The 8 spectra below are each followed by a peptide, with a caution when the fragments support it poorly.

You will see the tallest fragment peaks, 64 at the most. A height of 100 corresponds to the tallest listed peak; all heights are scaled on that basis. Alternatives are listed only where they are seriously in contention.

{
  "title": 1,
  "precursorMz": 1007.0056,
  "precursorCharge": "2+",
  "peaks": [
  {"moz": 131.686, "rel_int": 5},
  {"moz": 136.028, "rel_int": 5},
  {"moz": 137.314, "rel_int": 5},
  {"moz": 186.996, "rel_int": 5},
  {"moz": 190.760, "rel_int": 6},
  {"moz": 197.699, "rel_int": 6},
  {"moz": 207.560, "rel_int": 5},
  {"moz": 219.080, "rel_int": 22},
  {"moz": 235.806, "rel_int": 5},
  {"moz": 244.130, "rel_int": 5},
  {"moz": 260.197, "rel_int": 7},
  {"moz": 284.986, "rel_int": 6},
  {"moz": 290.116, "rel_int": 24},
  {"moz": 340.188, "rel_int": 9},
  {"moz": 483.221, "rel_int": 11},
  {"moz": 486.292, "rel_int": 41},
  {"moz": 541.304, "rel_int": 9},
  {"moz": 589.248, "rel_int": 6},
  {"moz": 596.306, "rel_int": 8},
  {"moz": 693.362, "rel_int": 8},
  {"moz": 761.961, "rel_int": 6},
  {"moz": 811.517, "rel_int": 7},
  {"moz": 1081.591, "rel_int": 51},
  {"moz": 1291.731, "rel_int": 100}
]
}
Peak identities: 1291.731: y12, 1081.591: y10, 486.292: y4, 290.116: b3, 219.080: b2, 483.221: int(PQAAD), 541.304: y10^2, 340.188: int(IPE), 596.306: int(PQAADI), 260.197: y2
Match: SMAVDSMPLPQAADIPEIK, 90%
Chemical formula: C87H145N21O29S2 | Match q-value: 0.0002 | Measured neutral mass: 2011.997 Da | Order not shown by the fragments: S1-M2, V4-M7, P8-L9, P10-I15, P16-E17, I18-K19

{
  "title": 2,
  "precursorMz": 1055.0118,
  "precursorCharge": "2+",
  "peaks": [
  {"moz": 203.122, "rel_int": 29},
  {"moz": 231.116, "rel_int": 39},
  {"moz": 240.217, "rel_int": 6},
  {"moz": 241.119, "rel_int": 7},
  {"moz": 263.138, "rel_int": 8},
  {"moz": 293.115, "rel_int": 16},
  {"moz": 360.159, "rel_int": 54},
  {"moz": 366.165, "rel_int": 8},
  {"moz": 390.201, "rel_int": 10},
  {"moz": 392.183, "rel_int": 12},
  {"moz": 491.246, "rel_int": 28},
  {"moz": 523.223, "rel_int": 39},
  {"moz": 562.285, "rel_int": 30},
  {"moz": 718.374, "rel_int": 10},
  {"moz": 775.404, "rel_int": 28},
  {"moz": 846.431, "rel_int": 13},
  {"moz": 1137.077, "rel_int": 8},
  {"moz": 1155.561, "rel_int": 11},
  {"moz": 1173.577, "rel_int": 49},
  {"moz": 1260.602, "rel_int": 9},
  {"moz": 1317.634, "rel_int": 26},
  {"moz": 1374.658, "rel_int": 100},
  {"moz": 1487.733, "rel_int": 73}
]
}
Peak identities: 1374.658: y16, 1487.733: y17, 360.159: b3, 1173.577: y13, 523.223: b4, 231.116: b2, 562.285: y6, 203.122: a2, 775.404: y9, 491.246: y5, 1317.634: y15, 293.115: int(EY), 846.431: y10, 392.183: int(VEY), 1155.561: y13-18, 390.201: y4, 718.374: y8, 1260.602: y14, 263.138: int(YV)
Match: MVEYVLGGSPTEAGGVATGGEK, 99%
Chemical formula: C90H145N23O33S | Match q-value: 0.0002 | Measured neutral mass: 2108.009 Da | Order not shown by the fragments: M1-V2, P10-E12, G15-V16, G19-K22

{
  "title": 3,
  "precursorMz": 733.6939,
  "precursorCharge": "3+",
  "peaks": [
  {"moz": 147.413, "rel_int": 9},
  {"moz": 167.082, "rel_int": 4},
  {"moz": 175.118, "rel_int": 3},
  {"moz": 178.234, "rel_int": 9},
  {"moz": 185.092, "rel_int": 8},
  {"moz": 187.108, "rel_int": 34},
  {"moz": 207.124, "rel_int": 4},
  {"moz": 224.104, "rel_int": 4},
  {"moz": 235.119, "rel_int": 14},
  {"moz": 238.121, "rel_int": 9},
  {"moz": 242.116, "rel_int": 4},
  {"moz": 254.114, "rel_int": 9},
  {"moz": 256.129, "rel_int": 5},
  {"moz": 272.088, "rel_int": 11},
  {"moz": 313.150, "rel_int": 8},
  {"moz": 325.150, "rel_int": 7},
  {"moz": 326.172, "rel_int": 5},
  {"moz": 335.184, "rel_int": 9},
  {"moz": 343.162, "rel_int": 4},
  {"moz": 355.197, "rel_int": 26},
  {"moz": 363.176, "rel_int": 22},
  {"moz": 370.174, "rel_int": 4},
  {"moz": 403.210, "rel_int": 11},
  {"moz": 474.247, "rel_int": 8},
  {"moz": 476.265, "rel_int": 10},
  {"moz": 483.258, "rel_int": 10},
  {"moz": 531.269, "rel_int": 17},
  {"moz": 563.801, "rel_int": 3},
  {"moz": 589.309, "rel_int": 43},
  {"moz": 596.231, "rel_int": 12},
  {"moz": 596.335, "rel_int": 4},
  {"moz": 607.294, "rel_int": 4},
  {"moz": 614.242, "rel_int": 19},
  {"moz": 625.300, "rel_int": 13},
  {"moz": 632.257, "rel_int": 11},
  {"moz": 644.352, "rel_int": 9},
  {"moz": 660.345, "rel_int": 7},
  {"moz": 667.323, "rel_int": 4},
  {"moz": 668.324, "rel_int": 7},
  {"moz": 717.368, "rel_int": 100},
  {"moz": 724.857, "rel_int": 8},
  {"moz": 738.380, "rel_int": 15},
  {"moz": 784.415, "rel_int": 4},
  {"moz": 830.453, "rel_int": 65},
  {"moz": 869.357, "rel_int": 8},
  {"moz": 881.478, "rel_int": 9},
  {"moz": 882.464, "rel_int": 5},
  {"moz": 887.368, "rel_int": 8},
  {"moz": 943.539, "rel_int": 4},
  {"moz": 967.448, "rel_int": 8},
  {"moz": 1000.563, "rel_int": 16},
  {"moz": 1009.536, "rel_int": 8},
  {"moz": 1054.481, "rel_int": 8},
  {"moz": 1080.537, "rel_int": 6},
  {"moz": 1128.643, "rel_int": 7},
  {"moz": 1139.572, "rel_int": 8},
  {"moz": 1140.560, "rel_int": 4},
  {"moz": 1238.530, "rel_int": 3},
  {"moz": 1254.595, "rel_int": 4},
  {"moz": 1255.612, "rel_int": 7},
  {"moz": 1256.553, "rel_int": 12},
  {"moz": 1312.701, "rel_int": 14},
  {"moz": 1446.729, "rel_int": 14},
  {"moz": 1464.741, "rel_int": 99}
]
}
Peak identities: 717.368: y8, 830.453: y9, 589.309: y6, 187.108: y2, 355.197: y4, 363.176: int(GAPH), 614.242: b7-18, 1000.563: y11, 1312.701: y15, 235.119: int(PH), 272.088: b3-18, 632.257: b7, 403.210: int(APHP), 483.258: int(PSGAGL), 238.121: int(SAP-18), 185.092: int(SP), 887.368: b10, 313.150: int(APSG), 869.357: b10-18, 660.345: y7, 256.129: int(SAP), 167.082: int(SP-18), 224.104: int(PSG-18), 343.162: int(PSSA), 784.415: y18^2, 943.539: y10, 370.174: int(PSGAG), 207.124: int(PH-28), 242.116: int(PSG), 1238.530: b15-18
Match: DSSPSSAPSAPSGAGLLGAPHPAPA, 90%
Chemical formula: C94H147N27O34 | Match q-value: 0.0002 | Measured neutral mass: 2198.060 Da | Order not shown by the fragments: D1-A7, P8-A10, P11-A14, P20-H21, P22-A23, P24-A25

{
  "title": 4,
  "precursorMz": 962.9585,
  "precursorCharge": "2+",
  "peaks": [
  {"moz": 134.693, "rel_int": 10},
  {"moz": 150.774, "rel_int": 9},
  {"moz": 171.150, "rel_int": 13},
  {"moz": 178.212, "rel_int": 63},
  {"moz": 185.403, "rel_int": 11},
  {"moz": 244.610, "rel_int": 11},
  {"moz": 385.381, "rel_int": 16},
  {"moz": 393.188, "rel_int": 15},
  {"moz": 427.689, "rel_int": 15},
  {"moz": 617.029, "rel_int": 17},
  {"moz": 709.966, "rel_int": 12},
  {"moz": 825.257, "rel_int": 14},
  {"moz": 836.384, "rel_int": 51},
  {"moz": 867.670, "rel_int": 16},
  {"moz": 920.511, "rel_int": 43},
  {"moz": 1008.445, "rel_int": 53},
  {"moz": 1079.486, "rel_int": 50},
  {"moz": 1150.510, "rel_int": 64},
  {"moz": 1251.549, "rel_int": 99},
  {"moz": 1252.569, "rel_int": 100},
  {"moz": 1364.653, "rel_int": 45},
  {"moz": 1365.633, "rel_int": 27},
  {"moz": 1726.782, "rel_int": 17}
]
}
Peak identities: 1251.549: y12, 1150.510: y11, 1008.445: y9, 836.384: y7, 1079.486: y10, 1364.653: y13, 1726.782: y17, 393.188: y3, 171.150: a2
Match: VVGSSMITAAGDTQVDMSR, 90%
Chemical formula: C77H133N23O30S2 | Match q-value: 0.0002 | Measured neutral mass: 1923.902 Da | Order not shown by the fragments: G3-M6, G11-D12, T13-D16, M17-R19

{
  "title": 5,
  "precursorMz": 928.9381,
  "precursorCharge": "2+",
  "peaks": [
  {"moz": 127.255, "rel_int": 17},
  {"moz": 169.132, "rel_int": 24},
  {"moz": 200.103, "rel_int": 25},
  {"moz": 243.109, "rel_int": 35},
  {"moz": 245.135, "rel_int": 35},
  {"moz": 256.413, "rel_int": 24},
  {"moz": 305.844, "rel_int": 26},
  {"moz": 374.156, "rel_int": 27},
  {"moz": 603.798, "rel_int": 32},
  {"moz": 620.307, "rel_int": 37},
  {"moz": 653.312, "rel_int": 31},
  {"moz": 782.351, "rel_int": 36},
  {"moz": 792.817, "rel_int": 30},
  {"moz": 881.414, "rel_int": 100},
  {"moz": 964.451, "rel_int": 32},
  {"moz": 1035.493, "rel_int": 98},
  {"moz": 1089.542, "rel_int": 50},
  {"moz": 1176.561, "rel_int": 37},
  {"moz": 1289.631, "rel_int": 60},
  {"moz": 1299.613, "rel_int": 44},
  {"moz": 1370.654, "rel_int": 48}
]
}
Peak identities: 881.414: y7, 1035.493: y9-64, 1370.654: y12, 1299.613: y11, 782.351: y6, 245.135: b2, 653.312: y5
Match: LMNQASLAM[+15.9949]VEC[+57.0215]FQAK, 90%
Chemical formula: C78H129N21O25S3 | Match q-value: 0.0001 | Measured neutral mass: 1855.862 Da | Order not shown by the fragments: L1-M2, N3-Q4, S6-M9, C12-K16

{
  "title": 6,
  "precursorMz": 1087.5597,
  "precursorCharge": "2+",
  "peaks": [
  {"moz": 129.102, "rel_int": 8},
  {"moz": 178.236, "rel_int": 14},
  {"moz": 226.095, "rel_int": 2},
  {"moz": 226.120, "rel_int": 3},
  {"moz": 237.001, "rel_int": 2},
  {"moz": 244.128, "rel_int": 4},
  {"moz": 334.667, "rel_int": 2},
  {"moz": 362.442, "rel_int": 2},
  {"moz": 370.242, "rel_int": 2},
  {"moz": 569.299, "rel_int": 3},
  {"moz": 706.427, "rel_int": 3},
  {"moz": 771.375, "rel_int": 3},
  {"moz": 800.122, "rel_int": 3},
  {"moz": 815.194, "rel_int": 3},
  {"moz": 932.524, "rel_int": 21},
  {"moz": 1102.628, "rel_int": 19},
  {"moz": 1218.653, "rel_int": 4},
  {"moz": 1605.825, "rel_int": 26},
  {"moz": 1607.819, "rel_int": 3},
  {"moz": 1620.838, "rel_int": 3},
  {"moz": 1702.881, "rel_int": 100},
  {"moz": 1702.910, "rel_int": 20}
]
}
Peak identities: 1702.881: y15, 1605.825: y14, 932.524: y8, 1102.628: y10, 244.128: int(DK), 706.427: y6, 569.299: b5, 370.242: y3-17
Match: IDDKPPYQDGLPEGVYVLR, 90%
Chemical formula: C99H152N24O31 | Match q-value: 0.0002 | Measured neutral mass: 2173.105 Da | Order not shown by the fragments: I1-K4, P6-D9, G10-L11, P12-E13, G14-R19

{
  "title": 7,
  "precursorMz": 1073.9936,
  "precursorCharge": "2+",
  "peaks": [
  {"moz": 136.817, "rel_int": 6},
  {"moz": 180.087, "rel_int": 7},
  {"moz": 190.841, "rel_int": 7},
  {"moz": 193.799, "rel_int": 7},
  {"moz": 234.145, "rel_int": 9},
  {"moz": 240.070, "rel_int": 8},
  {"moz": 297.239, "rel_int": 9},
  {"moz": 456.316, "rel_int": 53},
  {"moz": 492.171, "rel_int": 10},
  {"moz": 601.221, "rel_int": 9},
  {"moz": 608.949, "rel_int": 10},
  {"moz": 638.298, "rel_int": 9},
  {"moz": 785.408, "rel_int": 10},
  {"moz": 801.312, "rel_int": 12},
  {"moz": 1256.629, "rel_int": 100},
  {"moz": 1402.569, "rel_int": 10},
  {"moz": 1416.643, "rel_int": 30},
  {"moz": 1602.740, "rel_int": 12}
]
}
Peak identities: 1256.629: y11, 456.316: y4, 1416.643: y12, 1602.740: y13
Match: LADGTSWC[+57.0215]PDC[+57.0215]VEAEPIVK, 60%
Measured neutral mass: 2145.973 Da

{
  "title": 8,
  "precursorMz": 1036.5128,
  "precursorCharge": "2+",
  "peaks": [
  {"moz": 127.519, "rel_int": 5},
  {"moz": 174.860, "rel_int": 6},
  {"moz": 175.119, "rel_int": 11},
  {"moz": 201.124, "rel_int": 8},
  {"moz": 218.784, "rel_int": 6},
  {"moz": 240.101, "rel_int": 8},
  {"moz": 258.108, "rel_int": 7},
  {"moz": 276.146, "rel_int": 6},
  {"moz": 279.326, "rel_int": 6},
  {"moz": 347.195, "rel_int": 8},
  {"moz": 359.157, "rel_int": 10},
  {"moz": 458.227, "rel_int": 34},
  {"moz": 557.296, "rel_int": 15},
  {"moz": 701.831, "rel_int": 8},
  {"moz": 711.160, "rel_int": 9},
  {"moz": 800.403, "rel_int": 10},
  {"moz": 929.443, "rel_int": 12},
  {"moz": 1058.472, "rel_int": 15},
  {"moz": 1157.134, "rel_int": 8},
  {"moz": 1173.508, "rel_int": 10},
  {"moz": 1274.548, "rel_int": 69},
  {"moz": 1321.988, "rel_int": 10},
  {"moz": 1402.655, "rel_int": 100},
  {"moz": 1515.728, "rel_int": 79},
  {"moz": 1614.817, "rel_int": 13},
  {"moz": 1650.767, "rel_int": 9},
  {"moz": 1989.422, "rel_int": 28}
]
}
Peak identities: 1402.655: y11, 1515.728: y12, 1274.548: y10, 458.227: b4, 1058.472: y8, 557.296: b5, 1614.817: y13, 929.443: y7, 175.119: y1, 1173.508: y9, 800.403: y6, 359.157: int(TEQ), 240.101: int(EQ-18), 701.831: y11^2, 201.124: b2, 258.108: int(EQ)
Match: VTEQVIKTDEEYAYLDR, 99%
Chemical formula: C91H142N22O33 | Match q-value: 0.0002 | Measured neutral mass: 2071.011 Da | Order not shown by the fragments: V1-T2, E3-Q4, Y12-D16

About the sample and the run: The study covers Spodoptera frugiperda and Trichoplusia ni. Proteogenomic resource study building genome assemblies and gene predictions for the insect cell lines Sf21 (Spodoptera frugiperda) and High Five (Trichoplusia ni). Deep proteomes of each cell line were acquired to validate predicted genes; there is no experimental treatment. Digestion of the proteins employed trypsin. Peaks come from MaxQuant's processed lists, in which most multiply charged fragments are given as 1+.